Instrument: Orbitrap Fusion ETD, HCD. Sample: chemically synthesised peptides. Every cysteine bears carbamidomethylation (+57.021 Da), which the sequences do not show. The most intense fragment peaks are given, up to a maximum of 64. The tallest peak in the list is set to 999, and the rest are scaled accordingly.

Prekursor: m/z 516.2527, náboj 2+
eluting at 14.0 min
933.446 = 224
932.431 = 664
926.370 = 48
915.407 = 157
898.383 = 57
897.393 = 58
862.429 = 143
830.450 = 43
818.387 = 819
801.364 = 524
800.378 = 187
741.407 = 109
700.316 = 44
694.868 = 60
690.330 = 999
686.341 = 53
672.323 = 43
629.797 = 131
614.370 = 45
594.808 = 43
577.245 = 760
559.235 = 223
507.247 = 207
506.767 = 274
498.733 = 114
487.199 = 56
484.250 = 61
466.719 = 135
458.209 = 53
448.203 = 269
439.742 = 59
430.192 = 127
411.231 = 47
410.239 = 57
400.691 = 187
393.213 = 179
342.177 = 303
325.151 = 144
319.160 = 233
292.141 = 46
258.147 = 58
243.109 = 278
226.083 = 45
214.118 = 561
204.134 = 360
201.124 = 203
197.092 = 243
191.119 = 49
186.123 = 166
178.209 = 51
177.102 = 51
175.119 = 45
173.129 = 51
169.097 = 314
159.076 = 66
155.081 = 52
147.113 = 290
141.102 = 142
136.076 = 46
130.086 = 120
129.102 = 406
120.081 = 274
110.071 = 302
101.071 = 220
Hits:
1. VNQLEEDGK [0.99]
Modifications: none; Formula: C42H70N12O18; Mass error: -2.2 ppm; Matched intensity: 72%; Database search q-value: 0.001; Order not shown by the fragments: none
Matched peaks:
933.446 = 224 "y8 M+1"
932.431 = 664 "y8"
926.370 = 48 "?"
915.407 = 157 "y8-NH3"
898.383 = 57 "?"
897.393 = 58 "?"
862.429 = 143 "?"
830.450 = 43 "?"
818.387 = 819 "y7"
801.364 = 524 "y7-NH3"
800.378 = 187 "y7-H2O"
741.407 = 109 "?"
700.316 = 44 "?"
694.868 = 60 "?"
690.330 = 999 "y6"
686.341 = 53 "?"
672.323 = 43 "y6-H2O"
629.797 = 131 "?"
614.370 = 45 "?"
594.808 = 43 "?"
577.245 = 760 "y5"
559.235 = 223 "y5-H2O"
507.247 = 207 "p-H2O^2"
506.767 = 274 "?"
498.733 = 114 "?"
487.199 = 56 "int. LEED"
484.250 = 61 "?"
466.719 = 135 "y8^2"
458.209 = 53 "y8-NH3^2"
448.203 = 269 "y4"
439.742 = 59 "?"
430.192 = 127 "y4-H2O"
411.231 = 47 "?"
410.239 = 57 "?"
400.691 = 187 "y7-H2O^2"
393.213 = 179 "?"
342.177 = 303 "b3"
325.151 = 144 "b3-NH3"
319.160 = 233 "y3"
292.141 = 46 "?"
258.147 = 58 "?"
243.109 = 278 "int. NQ"
226.083 = 45 "?"
214.118 = 561 "b2"
204.134 = 360 "y2"
201.124 = 203 "?"
197.092 = 243 "b2-NH3"
191.119 = 49 "?"
186.123 = 166 "a2"
178.209 = 51 "?"
177.102 = 51 "?"
175.119 = 45 "?"
173.129 = 51 "?"
169.097 = 314 "?"
159.076 = 66 "?"
155.081 = 52 "?"
147.113 = 290 "y1"
141.102 = 142 "?"
136.076 = 46 "?"
130.086 = 120 "y1-NH3"
129.102 = 406 "y1-H2O"
120.081 = 274 "?"
110.071 = 302 "?"
101.071 = 220 "Imm-Q"